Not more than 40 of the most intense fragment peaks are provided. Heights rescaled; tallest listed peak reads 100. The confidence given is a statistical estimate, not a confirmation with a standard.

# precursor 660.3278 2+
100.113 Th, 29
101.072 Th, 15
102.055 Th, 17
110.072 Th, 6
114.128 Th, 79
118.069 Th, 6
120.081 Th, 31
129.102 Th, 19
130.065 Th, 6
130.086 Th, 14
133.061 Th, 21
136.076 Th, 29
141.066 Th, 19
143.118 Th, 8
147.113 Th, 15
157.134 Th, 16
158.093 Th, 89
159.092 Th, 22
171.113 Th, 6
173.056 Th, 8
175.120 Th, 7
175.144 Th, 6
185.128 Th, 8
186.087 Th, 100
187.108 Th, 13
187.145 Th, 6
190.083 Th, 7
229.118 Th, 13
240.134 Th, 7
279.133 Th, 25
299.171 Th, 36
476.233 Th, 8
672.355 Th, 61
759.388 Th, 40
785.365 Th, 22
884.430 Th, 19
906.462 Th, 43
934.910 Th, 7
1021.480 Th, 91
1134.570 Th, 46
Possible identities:
  NALDFSPVEEAK	confident, 99%
Monoisotopic mass: 1318.6405 Da
Mass error: +0.4 ppm
Explained intensity: 63%
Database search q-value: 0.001
From protein: Ryanodine receptor 3 (Ryr3, A2AGL3)
Location: 4573-4584
Taxon: Mus musculus
Precursor neutral mass: 1318.641 Da
Assignments: 102.055 (immonium E) | 120.081 (immonium F) | 129.102 (y1-18) | 130.086 (y1-17) | 147.113 (y1) | 157.134 (internal-AL-28) | 158.093 (a2) | 185.128 (internal-AL) | 186.087 (b2) | 229.118 (internal-LD) | 299.171 (b3) | 476.233 (y4) | 672.355 (y6) | 759.388 (y7) | 906.462 (y8) | 1021.480 (y9) | 1134.570 (y10)

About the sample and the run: Sample origin: Mus musculus. Sample details: material: brain. The sample was digested using trypsin. Spectra from Q Exactive.